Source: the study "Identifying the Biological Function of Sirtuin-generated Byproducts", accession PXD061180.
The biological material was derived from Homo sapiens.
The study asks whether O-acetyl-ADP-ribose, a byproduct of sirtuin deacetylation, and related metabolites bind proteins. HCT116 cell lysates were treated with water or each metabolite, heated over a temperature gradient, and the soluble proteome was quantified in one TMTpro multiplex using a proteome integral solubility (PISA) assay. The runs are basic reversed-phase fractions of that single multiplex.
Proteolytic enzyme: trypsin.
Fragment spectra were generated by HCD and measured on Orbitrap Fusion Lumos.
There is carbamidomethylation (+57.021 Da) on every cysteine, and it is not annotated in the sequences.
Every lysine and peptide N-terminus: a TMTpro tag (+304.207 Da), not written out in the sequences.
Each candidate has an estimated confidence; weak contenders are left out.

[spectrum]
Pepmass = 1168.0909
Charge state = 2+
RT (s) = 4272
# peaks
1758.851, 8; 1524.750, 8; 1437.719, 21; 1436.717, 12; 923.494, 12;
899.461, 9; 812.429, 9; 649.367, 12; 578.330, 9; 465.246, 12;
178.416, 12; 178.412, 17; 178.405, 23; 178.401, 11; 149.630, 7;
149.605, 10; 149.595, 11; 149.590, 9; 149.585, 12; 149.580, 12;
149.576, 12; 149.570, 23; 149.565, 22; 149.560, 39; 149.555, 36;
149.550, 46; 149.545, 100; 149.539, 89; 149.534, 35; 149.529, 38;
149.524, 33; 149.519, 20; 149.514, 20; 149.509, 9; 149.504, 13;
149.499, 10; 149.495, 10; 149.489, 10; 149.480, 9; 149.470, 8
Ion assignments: 923.494 (y8) | 1436.717 (y13) | 465.246 (b1) | 578.330 (b2) | 649.367 (b3) | 812.429 (b4) | 899.461 (b5)
Best match: CIAYSPPFGDYAQVSSLR
Estimated confidence: 0.90
PTMs: only the fixed ones
Elemental formula: C99[13C]7H160N24[15N]2O31S
Calculated monoisotopic mass: 2334.1639 Da
Mass error: +1.4 ppm
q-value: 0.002
Protein: Ribonucleoprotein PTB-binding 2 (RAVER2, Q9HCJ3)
Measured neutral mass: 2334.167 Da